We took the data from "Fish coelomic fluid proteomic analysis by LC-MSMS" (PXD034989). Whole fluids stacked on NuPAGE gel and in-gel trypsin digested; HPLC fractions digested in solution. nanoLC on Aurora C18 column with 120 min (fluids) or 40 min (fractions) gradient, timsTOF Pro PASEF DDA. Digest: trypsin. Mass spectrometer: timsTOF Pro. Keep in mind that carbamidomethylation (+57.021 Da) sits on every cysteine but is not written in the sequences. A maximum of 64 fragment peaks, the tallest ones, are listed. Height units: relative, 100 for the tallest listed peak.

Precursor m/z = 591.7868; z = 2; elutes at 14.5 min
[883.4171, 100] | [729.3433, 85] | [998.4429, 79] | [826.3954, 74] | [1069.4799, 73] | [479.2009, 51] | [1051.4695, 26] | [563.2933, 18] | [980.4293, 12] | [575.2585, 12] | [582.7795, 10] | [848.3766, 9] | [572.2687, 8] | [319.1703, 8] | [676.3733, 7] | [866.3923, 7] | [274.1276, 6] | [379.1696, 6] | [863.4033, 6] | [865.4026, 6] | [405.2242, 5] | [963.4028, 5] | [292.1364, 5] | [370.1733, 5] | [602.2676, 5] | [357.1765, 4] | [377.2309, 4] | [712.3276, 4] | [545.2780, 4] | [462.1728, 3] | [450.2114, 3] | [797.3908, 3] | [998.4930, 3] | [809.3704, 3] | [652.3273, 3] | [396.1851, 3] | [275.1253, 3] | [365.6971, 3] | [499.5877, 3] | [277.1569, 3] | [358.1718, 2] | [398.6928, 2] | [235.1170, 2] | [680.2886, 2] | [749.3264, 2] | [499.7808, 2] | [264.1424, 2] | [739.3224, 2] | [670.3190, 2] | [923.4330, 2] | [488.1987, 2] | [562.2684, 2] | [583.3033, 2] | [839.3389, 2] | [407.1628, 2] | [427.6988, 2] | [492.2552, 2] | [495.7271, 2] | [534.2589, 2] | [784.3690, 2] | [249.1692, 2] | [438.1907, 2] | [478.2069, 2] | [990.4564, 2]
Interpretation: LADGPHLCSGR [99%]
Theoretical neutral mass: 1181.5611 Da | Mass error: -1.8 ppm | Share of listed intensity explained: 79% | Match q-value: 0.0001
Peaks accounted for:
y8: 883.4171
y6: 729.3433
y9: 998.4429
y7: 826.3954
y10: 1069.4799
y4: 479.2009
y10-H2O: 1051.4695
y9-H2O: 980.4293
y5-NH3: 575.2585
precursor-H2O^2: 582.7795
y3: 319.1703
y8-NH3: 866.3923
y8-H2O: 865.4026
int GPHL: 405.2242
int GPH: 292.1364
b4: 357.1765
y4-NH3: 462.1728
y7-NH3: 809.3704
int PH: 235.1170
int DGPH: 407.1628
b10-H2O^2: 495.7271